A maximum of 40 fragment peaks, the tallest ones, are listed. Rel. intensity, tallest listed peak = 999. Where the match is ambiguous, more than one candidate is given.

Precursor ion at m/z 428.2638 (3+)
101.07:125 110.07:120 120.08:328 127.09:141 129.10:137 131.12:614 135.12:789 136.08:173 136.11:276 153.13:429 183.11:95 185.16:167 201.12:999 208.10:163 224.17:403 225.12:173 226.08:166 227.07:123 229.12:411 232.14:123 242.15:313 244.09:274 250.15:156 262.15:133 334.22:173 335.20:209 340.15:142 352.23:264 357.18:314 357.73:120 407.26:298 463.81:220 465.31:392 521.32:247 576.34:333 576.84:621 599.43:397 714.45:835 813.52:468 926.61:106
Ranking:
1) LQDLVDK[Label:13C(6)]LQAK[Label:13C(6)] (99%)
PTMs: a heavy SILAC label on K7 and a heavy SILAC label on K11
Formula: C44[13C]12H99N15O18
Explained intensity: 79%
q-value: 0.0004
Neutral mass: 1281.770 Da
Residues the ladder does not order: L1-Q2
Ion assignments:
101.07 125 imm. Q
110.07 120 ?
120.08 328 ?
127.09 141 ?
129.10 137 ?
131.12 614 ?
135.12 789 y1-H2O+
136.08 173 ?
136.11 276 y1-NH3+
153.13 429 y1+
183.11 95 ?
185.16 167 ?
201.12 999 int(DL-CO)
208.10 163 ?
224.17 403 y2+
225.12 173 b2-NH3+
226.08 166 ?
227.07 123 ?
229.12 411 int(DL)
232.14 123 ?
242.15 313 b2+
244.09 274 int(QD)
250.15 156 int(DK[Label:13C(6)])
262.15 133 ?
334.22 173 y3-H2O+
335.20 209 y3-NH3+
340.15 142 b3-NH3+
352.23 264 y3+
357.18 314 b3+
357.73 120 y6++
407.26 298 y7++
463.81 220 y8++
465.31 392 y4+
521.32 247 y9++
576.34 333 y10-H2O++
576.84 621 y10-NH3++
599.43 397 y5+
714.45 835 y6+
813.52 468 y7+
926.61 106 y8+

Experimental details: In terms of species, the sample is from Mus musculus. Proteins were cut into peptides with trypsin. Fragmentation type: HCD.